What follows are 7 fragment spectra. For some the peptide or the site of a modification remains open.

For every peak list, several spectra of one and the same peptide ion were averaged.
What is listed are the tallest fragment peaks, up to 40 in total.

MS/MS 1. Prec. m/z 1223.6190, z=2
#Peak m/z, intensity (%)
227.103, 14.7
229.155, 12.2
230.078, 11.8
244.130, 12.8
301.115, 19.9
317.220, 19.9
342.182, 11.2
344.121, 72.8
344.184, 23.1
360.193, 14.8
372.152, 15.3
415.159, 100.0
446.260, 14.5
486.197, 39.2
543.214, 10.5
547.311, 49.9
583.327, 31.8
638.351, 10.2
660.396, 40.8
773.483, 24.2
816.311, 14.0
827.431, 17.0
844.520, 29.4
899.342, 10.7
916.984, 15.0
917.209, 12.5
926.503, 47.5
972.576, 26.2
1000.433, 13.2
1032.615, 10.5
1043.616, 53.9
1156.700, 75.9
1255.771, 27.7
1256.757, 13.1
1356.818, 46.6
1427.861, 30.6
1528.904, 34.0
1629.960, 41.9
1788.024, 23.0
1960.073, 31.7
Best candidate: ANDAAGD[Carboxy]GTTTATVLAQAIITEGLK
Confidence in the match: almost certain, 99%
Fragment ions: 230.078 = int(ND), 301.115 = b3, 317.220 = y3, 344.184 = int(ITE), 372.152 = b4, 446.260 = y4, 547.311 = y5, 660.396 = y6, 773.483 = y7, 844.520 = y8, 972.576 = y9, 1043.616 = y10, 1156.700 = y11, 1255.771 = y12, 1256.757 = y12 M+1, 1356.818 = y13, 1427.861 = y14, 1528.904 = y15, 1629.960 = y16, 1788.024 = y18

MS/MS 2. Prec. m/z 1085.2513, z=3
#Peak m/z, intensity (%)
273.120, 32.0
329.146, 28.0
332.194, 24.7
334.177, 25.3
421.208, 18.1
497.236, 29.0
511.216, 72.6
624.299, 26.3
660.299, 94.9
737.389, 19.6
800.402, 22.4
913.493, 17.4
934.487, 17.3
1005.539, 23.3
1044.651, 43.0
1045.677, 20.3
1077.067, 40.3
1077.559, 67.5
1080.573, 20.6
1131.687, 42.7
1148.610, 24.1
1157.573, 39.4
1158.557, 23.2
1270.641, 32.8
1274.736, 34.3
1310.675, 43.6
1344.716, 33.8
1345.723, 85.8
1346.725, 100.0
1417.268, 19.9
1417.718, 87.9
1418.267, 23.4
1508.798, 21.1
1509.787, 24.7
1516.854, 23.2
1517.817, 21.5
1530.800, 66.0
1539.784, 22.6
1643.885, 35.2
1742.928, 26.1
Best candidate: GYLSPYFINKPETGAVELE[Methyl]SPFILLADKK
Confidence in the match: about even, 55%
Fragment ions: 334.177 = b3, 421.208 = b4, 1044.651 = y9, 1131.687 = y10, 1148.610 = y21-NH3++, 1274.736 = y11, 1417.268 = y25++, 1508.798 = y27-NH3++, 1516.854 = y13

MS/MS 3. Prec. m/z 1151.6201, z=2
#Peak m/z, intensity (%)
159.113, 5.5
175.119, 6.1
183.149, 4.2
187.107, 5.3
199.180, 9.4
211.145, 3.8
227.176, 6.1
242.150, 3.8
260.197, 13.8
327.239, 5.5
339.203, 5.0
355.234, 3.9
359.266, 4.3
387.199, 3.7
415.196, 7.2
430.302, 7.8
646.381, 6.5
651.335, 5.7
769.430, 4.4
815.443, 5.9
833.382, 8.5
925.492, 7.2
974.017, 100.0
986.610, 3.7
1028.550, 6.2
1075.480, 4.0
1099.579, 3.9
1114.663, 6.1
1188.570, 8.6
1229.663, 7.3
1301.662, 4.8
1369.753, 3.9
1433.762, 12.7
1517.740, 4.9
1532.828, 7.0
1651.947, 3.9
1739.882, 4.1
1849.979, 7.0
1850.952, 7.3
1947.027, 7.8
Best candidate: LIGAPPGYVGF[Deamidated]DQGGLLTDAVIK
Confidence in the match: almost certain, 99%
Fragment ions: 199.180 = a2, 227.176 = b2, 242.150 = int(IGA), 260.197 = y2, 327.239 = a4, 339.203 = int(IGAP), 355.234 = b4, 359.266 = y3, 415.196 = int(PPGY), 430.302 = y4, 646.381 = y6, 769.430 = b8, 925.492 = b10, 986.610 = y10, 1114.663 = y11, 1188.570 = b12, 1229.663 = y12, 1739.882 = b18-H2O, 1850.952 = y18

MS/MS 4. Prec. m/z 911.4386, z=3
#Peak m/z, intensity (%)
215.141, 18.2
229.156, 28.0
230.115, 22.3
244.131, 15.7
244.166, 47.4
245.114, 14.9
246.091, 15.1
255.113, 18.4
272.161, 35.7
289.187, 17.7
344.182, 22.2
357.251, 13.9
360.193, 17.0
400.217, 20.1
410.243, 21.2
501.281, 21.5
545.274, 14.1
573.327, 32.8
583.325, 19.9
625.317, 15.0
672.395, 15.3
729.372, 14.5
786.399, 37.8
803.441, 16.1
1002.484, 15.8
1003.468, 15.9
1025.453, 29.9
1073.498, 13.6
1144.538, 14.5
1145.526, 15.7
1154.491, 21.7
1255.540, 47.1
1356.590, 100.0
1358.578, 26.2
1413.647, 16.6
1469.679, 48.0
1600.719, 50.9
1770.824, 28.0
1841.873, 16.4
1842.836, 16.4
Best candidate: SALQYAASVAGLMITTEC[Cysteinyl]MVTDLPK
Confidence in the match: almost certain, 99%
Fragment ions: 215.141 = int(IT), 230.115 = int(AAS), 244.166 = y2, 272.161 = b3, 357.251 = y3, 400.217 = b4, 545.274 = b5-H2O, 573.327 = y5, 672.395 = y6, 803.441 = y7, 1002.484 = b11-NH3, 1025.453 = y8, 1154.491 = y9, 1255.540 = y10, 1356.590 = y11, 1469.679 = y12, 1600.719 = y13, 1770.824 = y15, 1841.873 = y16

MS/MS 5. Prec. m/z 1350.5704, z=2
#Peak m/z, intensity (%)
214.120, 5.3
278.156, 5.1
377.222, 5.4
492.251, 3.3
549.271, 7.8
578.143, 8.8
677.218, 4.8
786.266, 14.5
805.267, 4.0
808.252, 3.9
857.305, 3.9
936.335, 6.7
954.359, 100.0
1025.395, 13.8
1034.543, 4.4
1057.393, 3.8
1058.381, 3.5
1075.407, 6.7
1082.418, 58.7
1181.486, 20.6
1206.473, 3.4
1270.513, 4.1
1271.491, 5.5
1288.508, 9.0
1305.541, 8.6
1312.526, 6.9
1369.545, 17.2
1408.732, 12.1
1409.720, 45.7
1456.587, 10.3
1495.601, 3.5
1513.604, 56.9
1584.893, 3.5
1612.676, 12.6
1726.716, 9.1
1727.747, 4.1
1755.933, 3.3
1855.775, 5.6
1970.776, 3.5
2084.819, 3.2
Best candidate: NVGSFDNNDENVGSGM[Oxidation]VGAPACGDVMK
Confidence in the match: highly likely, 90%
Fragment ions: 214.120 = b2, 278.156 = y2, 377.222 = y3, 492.251 = y4, 549.271 = y5, 1075.407 = b10-NH3, 1206.473 = b11, 1288.508 = b12-NH3, 1305.541 = b12

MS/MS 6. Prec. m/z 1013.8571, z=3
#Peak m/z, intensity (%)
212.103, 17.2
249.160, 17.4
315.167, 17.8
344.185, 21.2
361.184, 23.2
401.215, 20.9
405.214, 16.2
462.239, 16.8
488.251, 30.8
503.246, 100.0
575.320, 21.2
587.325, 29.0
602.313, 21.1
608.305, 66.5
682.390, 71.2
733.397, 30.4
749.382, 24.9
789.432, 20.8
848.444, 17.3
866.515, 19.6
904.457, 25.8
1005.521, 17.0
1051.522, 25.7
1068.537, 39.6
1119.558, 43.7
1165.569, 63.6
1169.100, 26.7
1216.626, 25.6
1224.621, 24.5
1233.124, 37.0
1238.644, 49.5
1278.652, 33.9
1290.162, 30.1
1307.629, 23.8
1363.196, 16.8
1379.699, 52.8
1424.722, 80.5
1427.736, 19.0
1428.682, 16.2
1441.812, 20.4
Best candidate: STLRQLTK[Malonyl]FAGSGGGLTINFDAMLLGER
Confidence in the match: highly likely, 90%
Fragment ions: 361.184 = y3, 682.390 = b6-NH3, 789.432 = y7, 904.457 = y8, 1051.522 = y9, 1165.569 = y10, 1278.652 = y11, 1379.699 = y12, 1424.722 = b27-NH3++

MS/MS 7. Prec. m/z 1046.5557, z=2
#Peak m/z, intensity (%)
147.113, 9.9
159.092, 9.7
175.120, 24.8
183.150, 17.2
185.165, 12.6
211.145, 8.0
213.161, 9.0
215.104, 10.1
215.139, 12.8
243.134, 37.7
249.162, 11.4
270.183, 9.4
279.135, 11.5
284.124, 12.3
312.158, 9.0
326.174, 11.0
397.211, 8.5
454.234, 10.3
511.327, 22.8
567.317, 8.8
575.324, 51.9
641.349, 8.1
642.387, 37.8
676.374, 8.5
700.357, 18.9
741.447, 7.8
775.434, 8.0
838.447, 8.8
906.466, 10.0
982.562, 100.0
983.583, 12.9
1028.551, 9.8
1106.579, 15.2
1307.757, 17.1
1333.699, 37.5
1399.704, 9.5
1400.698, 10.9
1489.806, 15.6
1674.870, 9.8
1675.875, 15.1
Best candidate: VGLFGGAGVGK[Carbamyl]TVNMMELIR
Confidence in the match: highly likely, 90%
Fragment ions: 175.120 = y1, 270.183 = b3, 641.349 = b8-H2O, 838.447 = y16++, 906.466 = y7, 1106.579 = y9, 1675.875 = y16

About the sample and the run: This one is from Escherichia coli. Fragmentation technique: HCD.